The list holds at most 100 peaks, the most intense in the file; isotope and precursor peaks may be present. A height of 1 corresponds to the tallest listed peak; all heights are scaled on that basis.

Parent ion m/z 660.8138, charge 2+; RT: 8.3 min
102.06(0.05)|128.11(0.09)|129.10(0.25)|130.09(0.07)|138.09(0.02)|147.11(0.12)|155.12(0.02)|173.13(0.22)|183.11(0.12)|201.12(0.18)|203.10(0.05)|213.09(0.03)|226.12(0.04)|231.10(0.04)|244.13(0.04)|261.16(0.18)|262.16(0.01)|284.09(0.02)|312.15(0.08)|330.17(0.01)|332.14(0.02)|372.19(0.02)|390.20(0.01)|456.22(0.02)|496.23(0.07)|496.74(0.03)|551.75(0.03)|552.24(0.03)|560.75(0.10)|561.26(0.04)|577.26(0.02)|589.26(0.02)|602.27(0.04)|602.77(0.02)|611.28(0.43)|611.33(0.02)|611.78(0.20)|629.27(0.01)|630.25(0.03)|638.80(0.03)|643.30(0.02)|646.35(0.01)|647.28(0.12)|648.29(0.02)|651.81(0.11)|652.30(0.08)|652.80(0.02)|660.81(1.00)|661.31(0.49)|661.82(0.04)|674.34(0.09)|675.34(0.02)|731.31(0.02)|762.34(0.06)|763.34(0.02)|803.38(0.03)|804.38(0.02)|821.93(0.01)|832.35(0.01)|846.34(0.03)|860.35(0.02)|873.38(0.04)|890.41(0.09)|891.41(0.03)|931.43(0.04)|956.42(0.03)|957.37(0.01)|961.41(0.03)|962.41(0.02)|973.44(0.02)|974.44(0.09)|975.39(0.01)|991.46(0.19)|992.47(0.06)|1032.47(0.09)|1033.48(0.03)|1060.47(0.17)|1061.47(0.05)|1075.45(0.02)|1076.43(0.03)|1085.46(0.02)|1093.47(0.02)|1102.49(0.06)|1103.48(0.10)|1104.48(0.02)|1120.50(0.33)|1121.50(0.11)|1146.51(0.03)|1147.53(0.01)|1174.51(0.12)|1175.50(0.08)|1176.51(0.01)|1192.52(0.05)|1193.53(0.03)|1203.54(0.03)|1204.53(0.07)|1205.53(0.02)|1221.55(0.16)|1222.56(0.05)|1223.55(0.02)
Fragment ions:
147.11 → y1
261.16 → y2
390.20 → y3
647.28 → y5
803.38 → y6
890.41 → y7
991.46 → y8
496.23 → y8^2
1120.50 → y9
560.75 → y9^2
1221.55 → y10
611.28 → y10^2
201.12 → b2
330.17 → b3
674.34 → b6
931.43 → b8
1060.47 → b9
1174.51 → b10
129.10 → y1-H2O
130.09 → y1-NH3
244.13 → y2-NH3
372.19 → y3-H2O
629.27 → y5-H2O
630.25 → y5-NH3
873.38 → y7-NH3
973.44 → y8-H2O
974.44 → y8-NH3
1102.49 → y9-H2O
1103.48 → y9-NH3
551.75 → y9-H2O^2
552.24 → y9-NH3^2
1203.54 → y10-H2O
1204.53 → y10-NH3
602.27 → y10-H2O^2
183.11 → b2-H2O
312.15 → b3-H2O
173.13 → a2
646.35 → a6
1032.47 → a9
1146.51 → a10
651.81 → precursor-H2O^2
660.81 → precursor^2
203.10 → int(TE-CO)
213.09 → int(TE-H2O)
231.10 → int(TE)
332.14 → int(TET)
102.06 → immonium E
262.16 → y2+i
496.74 → y8^2+i
561.26 → y9^2+i
611.78 → y10^2+i
648.29 → y5+i
652.30 → precursor-H2O^2+i
652.80 → precursor-H2O^2+2i
661.31 → precursor^2+i
661.82 → precursor^2+2i
675.34 → b6+i
804.38 → y6+i
1033.48 → a9+i
1061.47 → b9+i
1104.48 → y9-NH3+i
1121.50 → y9+i
1205.53 → y10-NH3+i
1222.56 → y10+i
Proposed peptide: VTETSRPC[Carbamidomethyl]ENK (high, 99%)
Modifications: carbamidomethylation on C8
Elemental formula: C52H89N17O21S
Calculated monoisotopic mass: 1319.6140 Da
Bonds covered: 9 of 10
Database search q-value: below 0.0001
Source protein: Hornerin-like (LOC116306447, A0A6P8J2T0)
Position in protein: 175-185
Residues the ladder does not order: P7-C8

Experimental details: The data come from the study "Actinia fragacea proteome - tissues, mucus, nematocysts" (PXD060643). Biological source: Actinia fragacea. Sample conditions: material: nematocysts; extract: SDT buffer protein extract, trypsin digest. The proteins were cleaved with trypsin. MS instrument: Q Exactive HF.